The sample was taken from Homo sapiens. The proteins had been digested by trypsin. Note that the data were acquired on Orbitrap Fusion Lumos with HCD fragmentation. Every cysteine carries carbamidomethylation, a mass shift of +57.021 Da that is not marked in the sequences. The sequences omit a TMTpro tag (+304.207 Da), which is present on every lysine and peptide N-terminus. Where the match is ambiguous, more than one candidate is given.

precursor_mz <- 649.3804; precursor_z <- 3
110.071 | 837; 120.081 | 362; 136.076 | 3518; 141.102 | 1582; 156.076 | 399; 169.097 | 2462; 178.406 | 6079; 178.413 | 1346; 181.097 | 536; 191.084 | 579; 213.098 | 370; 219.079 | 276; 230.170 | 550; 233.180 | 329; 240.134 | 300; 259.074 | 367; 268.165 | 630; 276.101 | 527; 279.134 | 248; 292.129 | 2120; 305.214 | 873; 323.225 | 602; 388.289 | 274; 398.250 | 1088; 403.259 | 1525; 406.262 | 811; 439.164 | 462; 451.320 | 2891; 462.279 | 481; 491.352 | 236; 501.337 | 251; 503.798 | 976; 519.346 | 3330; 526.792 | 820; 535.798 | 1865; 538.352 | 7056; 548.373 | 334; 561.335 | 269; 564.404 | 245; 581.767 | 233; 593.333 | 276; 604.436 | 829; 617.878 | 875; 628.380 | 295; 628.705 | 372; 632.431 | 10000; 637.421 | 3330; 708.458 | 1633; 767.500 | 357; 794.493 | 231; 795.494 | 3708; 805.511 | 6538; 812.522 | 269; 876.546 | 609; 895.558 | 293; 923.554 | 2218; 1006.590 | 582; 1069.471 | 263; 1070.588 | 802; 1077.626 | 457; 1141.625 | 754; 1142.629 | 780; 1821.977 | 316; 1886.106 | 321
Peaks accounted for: {"632.431": "b3", "538.352": "y2", "805.511": "y5", "795.494": "b4", "136.076": "Imm-Y", "519.346": "b2", "637.421": "y3", "451.320": "y1", "169.097": "int. AP", "923.554": "b5", "292.129": "int. YQ", "708.458": "y4", "141.102": "int. AP-CO", "403.259": "y5^2", "305.214": "tag ion", "604.436": "a3", "406.262": "b1", "1070.588": "b6", "1142.629": "b7 M+1", "1141.625": "b7", "268.165": "int. PAV", "876.546": "y6", "1006.590": "b6-CH4SO", "191.084": "int. M(ox)A-CO", "276.101": "int. QM(ox)", "439.164": "int. YQM(ox)", "1077.626": "b7-CH4SO", "767.500": "a4", "240.134": "int. APA", "895.558": "a5", "219.079": "int. M(ox)A", "501.337": "b2-H2O", "491.352": "a2"}
Best candidate: TLIYQM(ox)APAVSK
Confidence: 99%
Modified residues: oxidation on M6
Molecular formula: C76[13C]14H150N16[15N]4O24S
Monoisotopic mass: 1945.1204 Da
Cleavages seen: 11 of 11
Species: Homo sapiens
Residues whose order the peaks leave open: none